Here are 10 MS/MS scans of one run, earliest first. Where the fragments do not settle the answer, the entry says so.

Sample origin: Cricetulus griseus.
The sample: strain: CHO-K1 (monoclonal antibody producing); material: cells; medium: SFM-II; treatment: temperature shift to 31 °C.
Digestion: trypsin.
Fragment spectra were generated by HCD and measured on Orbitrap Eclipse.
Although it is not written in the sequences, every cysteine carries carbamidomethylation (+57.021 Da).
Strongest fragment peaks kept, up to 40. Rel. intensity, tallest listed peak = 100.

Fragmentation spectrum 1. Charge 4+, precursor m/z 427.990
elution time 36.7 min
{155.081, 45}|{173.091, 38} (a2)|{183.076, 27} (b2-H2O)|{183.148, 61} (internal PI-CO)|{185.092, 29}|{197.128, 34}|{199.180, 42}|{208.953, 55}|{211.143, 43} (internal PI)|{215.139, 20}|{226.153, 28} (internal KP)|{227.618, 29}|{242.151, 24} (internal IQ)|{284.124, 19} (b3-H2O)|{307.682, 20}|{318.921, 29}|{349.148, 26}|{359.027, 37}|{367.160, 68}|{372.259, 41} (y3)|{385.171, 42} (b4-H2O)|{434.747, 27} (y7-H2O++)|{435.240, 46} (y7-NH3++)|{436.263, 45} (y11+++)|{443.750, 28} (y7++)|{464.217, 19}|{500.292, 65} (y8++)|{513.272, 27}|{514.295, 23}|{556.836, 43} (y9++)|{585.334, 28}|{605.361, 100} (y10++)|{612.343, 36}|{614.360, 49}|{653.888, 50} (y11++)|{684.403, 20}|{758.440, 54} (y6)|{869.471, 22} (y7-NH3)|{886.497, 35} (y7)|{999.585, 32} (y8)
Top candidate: EATTPPIIQEEKPKK
Certainty: very strong
Alternative assignments: -
Bond coverage: 7 of 14; Order not shown by the fragments: E1-T4, E10-K12, P13-K15

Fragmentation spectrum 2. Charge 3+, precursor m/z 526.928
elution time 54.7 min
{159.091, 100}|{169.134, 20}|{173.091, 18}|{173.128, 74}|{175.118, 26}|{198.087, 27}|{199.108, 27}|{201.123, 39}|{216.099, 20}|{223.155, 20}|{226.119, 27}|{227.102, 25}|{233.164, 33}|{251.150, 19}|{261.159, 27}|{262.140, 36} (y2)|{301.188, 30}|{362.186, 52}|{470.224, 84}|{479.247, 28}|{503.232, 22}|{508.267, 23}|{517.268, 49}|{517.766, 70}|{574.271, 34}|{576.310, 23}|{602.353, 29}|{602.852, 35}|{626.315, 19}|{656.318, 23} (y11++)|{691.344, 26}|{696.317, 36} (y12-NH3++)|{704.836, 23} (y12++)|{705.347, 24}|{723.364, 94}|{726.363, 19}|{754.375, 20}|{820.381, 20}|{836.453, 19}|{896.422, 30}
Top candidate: GLPEQLQEHAVDDK
Certainty: weak
Alternative assignments: -
Further peaks fit a co-eluting peptide: QSLPFSTSGK, charge 2, m/z 526.27; its peaks: b2 216.10, y5 479.25, y6 626.32, y7 723.36, y8 836.45

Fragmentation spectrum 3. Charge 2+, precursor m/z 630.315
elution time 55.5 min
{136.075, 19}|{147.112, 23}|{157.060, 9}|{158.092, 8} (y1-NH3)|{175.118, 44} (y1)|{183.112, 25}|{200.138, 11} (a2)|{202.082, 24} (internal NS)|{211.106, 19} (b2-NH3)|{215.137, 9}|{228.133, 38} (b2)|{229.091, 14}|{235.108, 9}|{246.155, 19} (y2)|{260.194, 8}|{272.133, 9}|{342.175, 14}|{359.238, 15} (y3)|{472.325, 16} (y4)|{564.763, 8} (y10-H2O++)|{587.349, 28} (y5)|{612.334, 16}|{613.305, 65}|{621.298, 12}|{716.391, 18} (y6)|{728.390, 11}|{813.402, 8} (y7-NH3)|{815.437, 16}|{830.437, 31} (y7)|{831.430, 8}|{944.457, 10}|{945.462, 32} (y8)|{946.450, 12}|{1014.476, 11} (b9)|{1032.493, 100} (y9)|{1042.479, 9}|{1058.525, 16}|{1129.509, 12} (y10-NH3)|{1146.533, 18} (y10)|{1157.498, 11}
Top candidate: LNSDNEDLLAR
Certainty: very strong
Alternative assignments: -
Bond coverage: 10 of 10; Order not shown by the fragments: none

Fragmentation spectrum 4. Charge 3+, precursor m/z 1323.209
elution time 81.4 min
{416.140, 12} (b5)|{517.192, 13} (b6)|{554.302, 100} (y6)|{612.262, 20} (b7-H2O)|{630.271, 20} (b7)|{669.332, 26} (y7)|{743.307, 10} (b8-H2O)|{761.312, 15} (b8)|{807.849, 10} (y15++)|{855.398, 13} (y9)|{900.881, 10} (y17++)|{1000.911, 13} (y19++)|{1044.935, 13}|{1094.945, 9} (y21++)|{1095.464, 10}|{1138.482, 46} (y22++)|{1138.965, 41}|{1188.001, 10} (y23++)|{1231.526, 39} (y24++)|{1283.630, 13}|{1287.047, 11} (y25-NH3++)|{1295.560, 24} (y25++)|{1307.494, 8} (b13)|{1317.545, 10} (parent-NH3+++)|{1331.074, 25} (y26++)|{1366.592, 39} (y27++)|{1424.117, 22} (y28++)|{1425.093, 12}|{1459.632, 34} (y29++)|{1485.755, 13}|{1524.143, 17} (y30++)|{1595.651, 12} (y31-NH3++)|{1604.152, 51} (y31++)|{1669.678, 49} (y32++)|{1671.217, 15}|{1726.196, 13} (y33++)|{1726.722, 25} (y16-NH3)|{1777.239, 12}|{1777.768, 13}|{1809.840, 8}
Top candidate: AGDGDTLMCEADAAQSVSTSAEGEETEERDADDPAGGPR
Certainty: very strong
Alternative assignments: -
Bond coverage: 20 of 38; Order not shown by the fragments: A1-D5, T19-S20, A21-E22, G23-E24, E25-D30, A31-D32, P34-R39

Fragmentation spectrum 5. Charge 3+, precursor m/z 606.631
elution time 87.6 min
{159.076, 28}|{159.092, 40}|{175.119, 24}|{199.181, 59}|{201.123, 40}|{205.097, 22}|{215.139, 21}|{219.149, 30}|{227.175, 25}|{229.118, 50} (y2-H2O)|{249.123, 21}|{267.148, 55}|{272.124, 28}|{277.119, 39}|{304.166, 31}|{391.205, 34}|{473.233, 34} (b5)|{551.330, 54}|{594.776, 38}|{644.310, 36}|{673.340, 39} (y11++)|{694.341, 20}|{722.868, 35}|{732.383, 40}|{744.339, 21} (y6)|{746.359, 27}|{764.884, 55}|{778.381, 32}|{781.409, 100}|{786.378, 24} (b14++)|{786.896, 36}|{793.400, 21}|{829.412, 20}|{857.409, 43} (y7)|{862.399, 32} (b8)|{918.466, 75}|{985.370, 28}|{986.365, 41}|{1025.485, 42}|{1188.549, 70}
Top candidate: SKDAAFQNVLTHVCLD
Certainty: strong
Alternative assignments: -
Bond coverage: 5 of 15; Order not shown by the fragments: S1-A5, F6-N8, T11-C14, L15-D16

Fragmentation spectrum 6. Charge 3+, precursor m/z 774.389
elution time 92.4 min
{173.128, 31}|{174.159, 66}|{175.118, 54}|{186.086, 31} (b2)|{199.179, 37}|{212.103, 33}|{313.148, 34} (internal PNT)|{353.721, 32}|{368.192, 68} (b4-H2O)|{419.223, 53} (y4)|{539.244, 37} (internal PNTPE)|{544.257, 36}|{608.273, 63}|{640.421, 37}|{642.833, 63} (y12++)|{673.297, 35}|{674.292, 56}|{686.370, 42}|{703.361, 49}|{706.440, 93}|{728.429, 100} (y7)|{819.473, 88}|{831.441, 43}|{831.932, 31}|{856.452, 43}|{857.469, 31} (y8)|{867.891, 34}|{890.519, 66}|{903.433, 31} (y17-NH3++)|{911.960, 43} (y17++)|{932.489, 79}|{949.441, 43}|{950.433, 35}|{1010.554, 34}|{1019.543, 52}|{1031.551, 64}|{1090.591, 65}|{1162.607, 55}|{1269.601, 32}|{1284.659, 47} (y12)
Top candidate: NALSIPNTPEPAMQEPLVGSQK
Certainty: strong
Alternative assignments: -
Bond coverage: 6 of 21; Order not shown by the fragments: N1-A2, L3-I5, P6-E10, P11-Q14, P16-V18, G19-K22

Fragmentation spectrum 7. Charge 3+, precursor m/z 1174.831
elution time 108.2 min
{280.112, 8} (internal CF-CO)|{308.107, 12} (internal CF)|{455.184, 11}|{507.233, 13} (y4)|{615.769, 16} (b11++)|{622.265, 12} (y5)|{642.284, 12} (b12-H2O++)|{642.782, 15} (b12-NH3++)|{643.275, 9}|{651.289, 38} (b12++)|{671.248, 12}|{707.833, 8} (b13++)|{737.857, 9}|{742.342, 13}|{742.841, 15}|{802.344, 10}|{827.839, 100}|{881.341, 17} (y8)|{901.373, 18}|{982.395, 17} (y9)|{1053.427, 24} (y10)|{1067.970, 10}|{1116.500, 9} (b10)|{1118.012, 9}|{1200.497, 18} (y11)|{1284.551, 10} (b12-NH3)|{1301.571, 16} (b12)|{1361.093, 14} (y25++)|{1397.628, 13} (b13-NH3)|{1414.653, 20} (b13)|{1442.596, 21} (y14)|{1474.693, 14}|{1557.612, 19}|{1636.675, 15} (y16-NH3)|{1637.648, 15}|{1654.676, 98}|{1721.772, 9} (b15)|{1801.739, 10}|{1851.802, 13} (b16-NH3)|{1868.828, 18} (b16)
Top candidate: QTFTGHESDINAICFFPNGNAFATGSDDATCR at M+1
Certainty: strong
Alternative assignments: -
Bond coverage: 14 of 31; Order not shown by the fragments: Q1-E7, S8-I10, C14-F15, P17-N18, G19-A21, G25-D27, A29-R32

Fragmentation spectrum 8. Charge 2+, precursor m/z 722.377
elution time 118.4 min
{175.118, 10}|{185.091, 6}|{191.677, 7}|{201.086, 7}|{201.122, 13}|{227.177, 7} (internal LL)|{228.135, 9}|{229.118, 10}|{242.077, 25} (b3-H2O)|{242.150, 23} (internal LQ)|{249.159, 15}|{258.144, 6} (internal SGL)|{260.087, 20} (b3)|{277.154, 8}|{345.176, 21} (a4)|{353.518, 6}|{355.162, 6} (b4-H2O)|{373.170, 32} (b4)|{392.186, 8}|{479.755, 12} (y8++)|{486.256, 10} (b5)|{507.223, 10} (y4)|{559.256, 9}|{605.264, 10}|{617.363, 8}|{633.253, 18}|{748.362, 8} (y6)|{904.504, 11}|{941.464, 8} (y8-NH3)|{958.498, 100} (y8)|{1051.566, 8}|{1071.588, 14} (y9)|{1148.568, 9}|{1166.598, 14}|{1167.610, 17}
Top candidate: DSGLLPLLQDMNK
Certainty: strong
Alternative assignments: -
Bond coverage: 5 of 12; Order not shown by the fragments: D1-G3, P6-L7, L8-Q9, D10-K13

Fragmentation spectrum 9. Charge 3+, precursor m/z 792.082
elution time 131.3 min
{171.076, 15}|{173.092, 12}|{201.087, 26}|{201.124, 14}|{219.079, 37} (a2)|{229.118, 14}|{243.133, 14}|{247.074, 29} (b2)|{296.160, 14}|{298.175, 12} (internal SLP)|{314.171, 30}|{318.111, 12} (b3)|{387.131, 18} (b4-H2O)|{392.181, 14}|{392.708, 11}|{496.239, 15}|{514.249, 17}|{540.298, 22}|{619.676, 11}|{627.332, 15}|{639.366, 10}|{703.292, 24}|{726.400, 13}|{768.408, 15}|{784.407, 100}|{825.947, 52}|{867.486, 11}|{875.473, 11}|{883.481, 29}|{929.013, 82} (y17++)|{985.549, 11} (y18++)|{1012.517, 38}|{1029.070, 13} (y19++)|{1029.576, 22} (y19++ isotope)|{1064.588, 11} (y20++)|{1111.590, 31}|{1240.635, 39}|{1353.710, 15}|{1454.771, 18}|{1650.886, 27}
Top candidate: DMASLPESEVSLGKEVVTLLEK
Certainty: weak
Alternative assignments: -
Further peaks fit a co-eluting peptide: EALEALVPVTIEVEVPFDLHR, charge 3, m/z 792.76; its peaks: b2 201.09, b3 314.17, b5 514.25, b6 627.33, b7 726.40, y6 784.41, y7 883.48, y8 1012.52, y9 1111.59, y10 1240.64, y11 1353.71, y14 1650.89

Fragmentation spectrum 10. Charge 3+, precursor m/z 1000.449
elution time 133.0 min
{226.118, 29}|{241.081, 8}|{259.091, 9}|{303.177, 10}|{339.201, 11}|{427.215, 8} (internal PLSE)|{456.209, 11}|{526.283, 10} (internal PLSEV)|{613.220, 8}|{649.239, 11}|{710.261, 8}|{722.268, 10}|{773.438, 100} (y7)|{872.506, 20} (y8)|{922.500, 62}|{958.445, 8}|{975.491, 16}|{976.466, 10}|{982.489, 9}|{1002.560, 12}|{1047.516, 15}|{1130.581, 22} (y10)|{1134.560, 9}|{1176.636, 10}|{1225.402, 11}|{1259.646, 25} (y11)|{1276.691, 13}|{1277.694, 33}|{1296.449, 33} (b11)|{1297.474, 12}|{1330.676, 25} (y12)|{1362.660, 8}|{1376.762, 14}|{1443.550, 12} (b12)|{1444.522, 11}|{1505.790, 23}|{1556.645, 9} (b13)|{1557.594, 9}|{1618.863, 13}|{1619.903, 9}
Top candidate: ADDFTCEQEEAFLLAEEEVPLSEVTK
Certainty: strong
Alternative assignments: -
Bond coverage: 8 of 25; Order not shown by the fragments: A1-A11, P20-K26